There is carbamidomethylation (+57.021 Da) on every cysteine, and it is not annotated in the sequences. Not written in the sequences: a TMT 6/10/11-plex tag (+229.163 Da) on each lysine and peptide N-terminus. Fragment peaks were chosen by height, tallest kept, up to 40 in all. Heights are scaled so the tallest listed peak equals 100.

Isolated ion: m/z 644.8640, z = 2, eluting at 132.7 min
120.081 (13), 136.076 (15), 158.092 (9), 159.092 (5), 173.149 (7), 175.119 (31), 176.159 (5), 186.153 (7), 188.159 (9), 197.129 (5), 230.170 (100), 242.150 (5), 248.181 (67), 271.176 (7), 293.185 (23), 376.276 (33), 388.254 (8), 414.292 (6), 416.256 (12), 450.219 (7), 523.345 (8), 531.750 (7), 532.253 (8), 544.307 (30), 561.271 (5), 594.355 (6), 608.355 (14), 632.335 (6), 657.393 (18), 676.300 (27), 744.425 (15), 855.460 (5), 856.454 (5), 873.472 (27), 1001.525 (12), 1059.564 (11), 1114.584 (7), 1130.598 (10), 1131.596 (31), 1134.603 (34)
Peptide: WQLSEQLR - very high
Formula: C55[13C]4H94N15[15N]O16; Precursor error: -0.3 ppm; Cleavages seen: 6 of 7; Protein: Rho GTPase-activating protein 4 (ARHGAP4, P98171); Position in protein: 26-33; Organism: Homo sapiens; Precursor neutral mass: 1287.713 Da
Peak annotations: 158.092 is y1-NH3 | 159.092 is immonium W | 175.119 is y1 | 230.170 is intact tag | 271.176 is y2-NH3 | 388.254 is a1 | 544.307 is b2 | 632.335 is y5 | 657.393 is b3 | 744.425 is b4 | 855.460 is b5-H2O | 873.472 is b5 | 1001.525 is b6

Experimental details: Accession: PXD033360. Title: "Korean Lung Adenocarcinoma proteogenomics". Sample source (organism): Homo sapiens. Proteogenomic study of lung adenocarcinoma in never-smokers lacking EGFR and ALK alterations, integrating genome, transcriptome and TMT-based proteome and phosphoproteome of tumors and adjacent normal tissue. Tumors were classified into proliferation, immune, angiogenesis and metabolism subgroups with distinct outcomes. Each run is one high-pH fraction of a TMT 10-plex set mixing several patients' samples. The sample: material: lung tissue; clinical group: never-smoker lung adenocarcinoma without EGFR or ALK alteration; extract: tryptic peptides, high-pH reversed-phase fraction, global proteome; fraction: 6. The enzyme used for digestion was trypsin. MS/MS on Q Exactive, fragmentation by HCD.